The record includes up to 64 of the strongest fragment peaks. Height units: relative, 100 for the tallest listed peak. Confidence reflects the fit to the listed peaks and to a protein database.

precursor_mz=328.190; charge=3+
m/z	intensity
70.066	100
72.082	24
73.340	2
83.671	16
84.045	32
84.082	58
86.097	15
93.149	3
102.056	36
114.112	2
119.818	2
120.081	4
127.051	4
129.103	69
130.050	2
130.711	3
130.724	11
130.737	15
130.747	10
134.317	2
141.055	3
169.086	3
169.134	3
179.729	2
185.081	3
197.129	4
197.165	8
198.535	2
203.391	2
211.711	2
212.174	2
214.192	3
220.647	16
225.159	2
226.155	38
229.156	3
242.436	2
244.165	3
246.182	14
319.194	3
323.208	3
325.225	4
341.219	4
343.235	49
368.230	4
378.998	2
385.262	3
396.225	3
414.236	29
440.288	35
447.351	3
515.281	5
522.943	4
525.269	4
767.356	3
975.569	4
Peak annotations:
mz,ion
70.07,imm. P
72.08,imm. V
84.05,imm. E-H2O
84.08,imm. K-NH3
86.10,imm. L/I
102.06,imm. E
214.19,a2
220.65,y4 2+
225.16,b2-NH3
226.16,int(PK)
229.16,y2-NH3
246.18,y2
323.21,int(PPK)
325.23,y3-H2O
343.24,y3
396.23,b4-H2O
414.24,b4
440.29,y4
525.27,b5-H2O
Possible sequences: {"KIGDEPPKV": "99%"}
Chemical formula: C44H75N11O14 | Monoisotopic mass: 981.5495 Da | Explained intensity: 68% | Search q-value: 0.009

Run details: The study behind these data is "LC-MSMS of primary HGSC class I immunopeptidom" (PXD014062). Sample: Homo sapiens. Experimental condition: material: ovarian tumor tissue; clinical group: high-grade serous ovarian carcinoma; extract: MHC class I immunoprecipitated peptides (W6/32). Protease digestion: not performed. Mass spectrometer used: Q Exactive HF.